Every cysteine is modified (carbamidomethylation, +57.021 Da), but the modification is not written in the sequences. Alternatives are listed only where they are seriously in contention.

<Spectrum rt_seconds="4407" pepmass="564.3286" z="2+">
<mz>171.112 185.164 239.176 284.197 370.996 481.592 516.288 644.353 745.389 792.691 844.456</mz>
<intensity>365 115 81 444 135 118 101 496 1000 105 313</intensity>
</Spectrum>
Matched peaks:
516.288 → y6+
644.353 → y8+ +GA
745.389 → y9+ +T
844.456 → y10+ +V
171.112 → b2+ +VA
284.197 → b3+ +I
Plausible peptides:
1) VAIVTGAGGGIGR - 0.90
Modified residues: none
Error: -2.8 ppm
Matched intensity: 83%
Bond coverage: 5 of 12
Order taken from the database: V1-A2, G6-A7, G8-R13

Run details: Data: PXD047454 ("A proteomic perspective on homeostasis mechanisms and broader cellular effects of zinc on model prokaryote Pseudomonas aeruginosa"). The sample was prepared from Pseudomonas aeruginosa PAO1. Experimental condition: material: cells; medium: M9 minimal medium; time: 16 h (mid-log phase). Cleaved with trypsin. Data acquired on Q Exactive.